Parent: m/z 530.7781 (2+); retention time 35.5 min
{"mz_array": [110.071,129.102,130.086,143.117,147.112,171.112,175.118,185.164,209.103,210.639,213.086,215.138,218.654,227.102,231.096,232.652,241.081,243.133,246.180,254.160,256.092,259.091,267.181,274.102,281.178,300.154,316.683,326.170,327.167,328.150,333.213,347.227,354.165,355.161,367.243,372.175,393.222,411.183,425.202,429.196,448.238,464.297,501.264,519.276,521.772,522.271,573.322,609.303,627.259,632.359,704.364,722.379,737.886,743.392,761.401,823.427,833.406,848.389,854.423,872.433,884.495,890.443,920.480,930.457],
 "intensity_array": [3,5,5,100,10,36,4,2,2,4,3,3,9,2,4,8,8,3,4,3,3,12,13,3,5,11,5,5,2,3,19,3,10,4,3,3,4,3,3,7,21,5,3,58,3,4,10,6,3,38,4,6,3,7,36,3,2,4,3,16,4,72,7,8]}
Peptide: GIQ[Deamidated]EIADSVK
Confidence in the match: near certain
PTMs: deamidation on Q3 | Calculated mass: 1059.5448 Da | Precursor mass error: -3.0 ppm | Share of listed intensity explained: 77% | Backbone bonds with an ion: 8 of 9 | Precursor neutral mass: 1059.542 Da | Order taken from the database: G1-I2
Annotated peaks: {"y1-H2O+": 129.102, "y1-NH3+": 130.086, "a2+": 143.117, "y1+": 147.112, "b2+": 171.112, "internal IQ[Deamidated]-CO": 215.138, "internal Q[Deamidated]E-CO": 231.096, "internal Q[Deamidated]E-H2O": 241.081, "internal IQ[Deamidated]": 243.133, "y2+": 246.180, "internal ADS-H2O": 256.092, "internal Q[Deamidated]E": 259.091, "internal ADS": 274.102, "b3+": 300.154, "y6++": 316.683, "y3+": 333.213, "internal IQ[Deamidated]E-H2O": 354.165, "internal IQ[Deamidated]E": 372.175, "b4-H2O+": 411.183, "b4+": 429.196, "y4+": 448.238, "y5-H2O+": 501.264, "y5+": 519.276, "prec-H2O++": 521.772, "prec-H2O++ M+1": 522.271, "y6+": 632.359, "y7-H2O+": 743.392, "y7+": 761.401, "y8-H2O+": 872.433, "y8+": 890.443}

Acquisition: Biological source: Homo sapiens. The peptides come from proteins digested with trypsin. Peptides were fragmented with HCD.